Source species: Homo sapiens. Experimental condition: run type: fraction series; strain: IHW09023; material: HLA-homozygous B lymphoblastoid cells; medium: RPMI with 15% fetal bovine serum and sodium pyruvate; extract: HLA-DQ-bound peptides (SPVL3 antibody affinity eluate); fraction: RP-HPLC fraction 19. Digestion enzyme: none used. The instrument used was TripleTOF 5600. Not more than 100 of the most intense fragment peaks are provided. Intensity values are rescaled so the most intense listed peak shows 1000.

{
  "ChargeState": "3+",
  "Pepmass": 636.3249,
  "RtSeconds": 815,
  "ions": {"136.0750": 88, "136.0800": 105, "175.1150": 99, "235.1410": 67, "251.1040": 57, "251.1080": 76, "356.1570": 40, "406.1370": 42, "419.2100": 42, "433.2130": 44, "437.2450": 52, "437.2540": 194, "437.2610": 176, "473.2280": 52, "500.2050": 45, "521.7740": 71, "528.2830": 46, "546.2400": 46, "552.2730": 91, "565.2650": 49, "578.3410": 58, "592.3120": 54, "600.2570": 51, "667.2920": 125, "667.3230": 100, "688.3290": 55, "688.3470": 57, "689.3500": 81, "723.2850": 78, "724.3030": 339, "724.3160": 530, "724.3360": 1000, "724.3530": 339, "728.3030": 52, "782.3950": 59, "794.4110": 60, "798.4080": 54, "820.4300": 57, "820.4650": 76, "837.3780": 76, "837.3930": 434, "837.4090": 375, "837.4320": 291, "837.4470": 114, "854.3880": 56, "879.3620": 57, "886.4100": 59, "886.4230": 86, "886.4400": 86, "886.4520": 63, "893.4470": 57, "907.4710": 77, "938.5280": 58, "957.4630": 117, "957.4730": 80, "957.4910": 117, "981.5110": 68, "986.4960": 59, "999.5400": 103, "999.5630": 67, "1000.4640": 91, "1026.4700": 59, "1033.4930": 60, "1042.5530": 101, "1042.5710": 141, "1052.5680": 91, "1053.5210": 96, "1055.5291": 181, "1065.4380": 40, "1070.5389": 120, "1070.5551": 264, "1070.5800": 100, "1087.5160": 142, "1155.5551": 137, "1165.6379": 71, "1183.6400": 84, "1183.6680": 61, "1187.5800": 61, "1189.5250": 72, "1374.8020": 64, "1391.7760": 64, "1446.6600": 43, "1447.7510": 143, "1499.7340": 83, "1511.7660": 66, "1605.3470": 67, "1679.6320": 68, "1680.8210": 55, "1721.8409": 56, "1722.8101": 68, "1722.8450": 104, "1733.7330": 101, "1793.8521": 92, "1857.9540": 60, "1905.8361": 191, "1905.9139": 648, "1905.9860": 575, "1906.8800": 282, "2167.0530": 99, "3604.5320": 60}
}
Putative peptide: IAKKTYDSYLGDDYVR
Confidence in the match: secure
Next best: none found
Elemental formula: C86H131N21O28
Error: +2.9 ppm
Matched intensity: 28%
Cleavages seen: 10 of 15
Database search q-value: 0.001
Species: Bos taurus
Order not fixed by the main ion series: K3-D7, Y14-V15
Peak annotations: 136.0750 immonium Y; 175.1150 y1; 419.2100 y7(2+); 437.2540 y3; 552.2730 y4; 592.3120 b10(2+); 667.2920 y5; 724.3360 y6; 820.4650 b7; 837.4090 y7; 907.4710 b8; 1000.4640 y8; 1042.5530 a9; 1052.5680 b9-H2O; 1053.5210 b9-NH3; 1070.5551 b9; 1087.5160 y9; 1165.6379 b10-H2O; 1183.6400 b10; 1722.8450 y14; 1793.8521 y15